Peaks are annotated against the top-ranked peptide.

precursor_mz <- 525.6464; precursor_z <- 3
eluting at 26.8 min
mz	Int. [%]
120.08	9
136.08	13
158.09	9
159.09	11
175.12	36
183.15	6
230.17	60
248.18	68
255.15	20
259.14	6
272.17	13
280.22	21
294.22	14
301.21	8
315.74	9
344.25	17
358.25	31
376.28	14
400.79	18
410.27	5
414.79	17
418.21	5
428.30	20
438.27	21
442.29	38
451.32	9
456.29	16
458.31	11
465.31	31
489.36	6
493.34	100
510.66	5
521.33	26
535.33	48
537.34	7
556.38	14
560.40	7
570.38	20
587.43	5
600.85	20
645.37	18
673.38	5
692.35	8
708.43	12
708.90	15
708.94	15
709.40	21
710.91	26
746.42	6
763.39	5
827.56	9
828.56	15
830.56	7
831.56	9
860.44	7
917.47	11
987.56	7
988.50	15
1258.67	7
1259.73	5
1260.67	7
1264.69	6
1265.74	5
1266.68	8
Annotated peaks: 175.12 = y1+ +R, 692.35 = y5+, 763.39 = y6+ +A, 860.44 = y7+ +P, 917.47 = y8+ +G, 988.50 = y9+ +A, 587.43 = b1+ +(+229.16)-K(+229.16), 294.22 = b1++, 358.25 = b3++ +AG, 442.29 = b5++ +PA, 535.33 = b6++ +W, 600.85 = b7++ +M, 158.09 = y1-NH3+, 259.14 = y2-NH3+, 159.09 = immonium W, 230.17 = cleaved tag
Best match: (+229.16)-K(+229.16)AGPAWMVTR 0.99
Molecular formula: C66[13C]8H121N17[15N]2O16S
Error: +0.3 ppm
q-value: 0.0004
Neutral mass: 1573.917 Da
Order not shown by the fragments: V8-T9

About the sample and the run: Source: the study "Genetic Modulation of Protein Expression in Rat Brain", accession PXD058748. The sample analysed here came from Rattus norvegicus. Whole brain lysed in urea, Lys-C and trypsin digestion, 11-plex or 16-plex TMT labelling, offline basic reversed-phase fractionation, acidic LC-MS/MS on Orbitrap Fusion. Sample conditions: material: whole brain. The proteins were cleaved with trypsin. Precursors were fragmented using HCD; instrument: Orbitrap Fusion.